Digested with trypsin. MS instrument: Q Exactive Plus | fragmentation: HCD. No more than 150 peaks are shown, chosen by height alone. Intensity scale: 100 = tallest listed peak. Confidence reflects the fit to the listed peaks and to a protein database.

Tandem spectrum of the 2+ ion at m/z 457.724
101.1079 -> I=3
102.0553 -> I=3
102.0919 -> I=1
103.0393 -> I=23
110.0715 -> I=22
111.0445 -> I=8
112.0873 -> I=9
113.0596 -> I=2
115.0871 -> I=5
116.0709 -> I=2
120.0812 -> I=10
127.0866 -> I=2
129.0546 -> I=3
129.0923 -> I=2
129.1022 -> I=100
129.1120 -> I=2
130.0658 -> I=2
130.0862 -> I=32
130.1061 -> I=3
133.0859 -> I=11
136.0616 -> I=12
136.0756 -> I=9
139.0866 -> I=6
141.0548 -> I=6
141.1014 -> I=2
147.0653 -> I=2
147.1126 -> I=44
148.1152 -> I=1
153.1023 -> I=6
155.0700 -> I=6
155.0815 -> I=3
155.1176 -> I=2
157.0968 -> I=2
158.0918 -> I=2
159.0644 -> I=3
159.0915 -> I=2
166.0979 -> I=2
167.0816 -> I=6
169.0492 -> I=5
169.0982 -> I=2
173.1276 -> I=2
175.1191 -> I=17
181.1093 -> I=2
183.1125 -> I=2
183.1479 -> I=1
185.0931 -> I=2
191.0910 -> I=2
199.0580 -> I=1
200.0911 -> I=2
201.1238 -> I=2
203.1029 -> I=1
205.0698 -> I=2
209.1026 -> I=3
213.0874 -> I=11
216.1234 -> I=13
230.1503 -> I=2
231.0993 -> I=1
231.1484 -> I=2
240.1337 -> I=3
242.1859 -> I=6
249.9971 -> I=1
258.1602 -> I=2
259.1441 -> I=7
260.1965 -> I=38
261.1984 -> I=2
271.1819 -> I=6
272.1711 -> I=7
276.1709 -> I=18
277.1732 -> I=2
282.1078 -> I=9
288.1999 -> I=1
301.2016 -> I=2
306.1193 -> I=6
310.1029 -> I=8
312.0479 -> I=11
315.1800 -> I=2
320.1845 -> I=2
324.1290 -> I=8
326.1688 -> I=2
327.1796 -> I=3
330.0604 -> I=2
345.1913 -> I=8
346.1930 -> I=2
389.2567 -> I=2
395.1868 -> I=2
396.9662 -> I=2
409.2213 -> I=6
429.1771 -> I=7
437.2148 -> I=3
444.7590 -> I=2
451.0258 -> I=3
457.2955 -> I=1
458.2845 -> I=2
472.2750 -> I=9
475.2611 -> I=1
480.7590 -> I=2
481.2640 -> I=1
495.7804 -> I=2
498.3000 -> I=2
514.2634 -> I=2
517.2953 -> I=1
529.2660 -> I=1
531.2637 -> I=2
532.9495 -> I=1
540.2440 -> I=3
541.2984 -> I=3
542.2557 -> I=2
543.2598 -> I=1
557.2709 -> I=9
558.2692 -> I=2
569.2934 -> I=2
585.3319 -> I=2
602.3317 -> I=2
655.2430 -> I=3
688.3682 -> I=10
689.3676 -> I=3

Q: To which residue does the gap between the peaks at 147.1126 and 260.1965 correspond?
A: Measured gap 113.0839 versus residue mass 113.0841: a match to leucine or isoleucine (L/I).

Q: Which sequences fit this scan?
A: KFS[Phospho]PDLK, secure, 98%

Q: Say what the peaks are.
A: 129.1022 = y1-H2O | 147.1126 = y1 | 260.1965 = y2 | 130.0862 = y1-NH3 | 276.1709 = b2 | 688.3682 = y6-H3PO4 | 120.0812 = imm(F) | 557.2709 = b5-H3PO4 | 472.2750 = y4 | 345.1913 = b3-H3PO4 | 259.1441 = b2-NH3 | 242.1859 = y2-H2O | 541.2984 = y5-H3PO4 | 655.2430 = b5 | 689.3676 = y6-H3PO4 13C | 101.1079 = a1 | 558.2692 = b5-H3PO4 13C | 258.1602 = b2-H2O | 326.1688 = int. PDL | 346.1930 = b3-H3PO4 13C | 261.1984 = y2 13C | 277.1732 = b2 13C | 148.1152 = y1 13C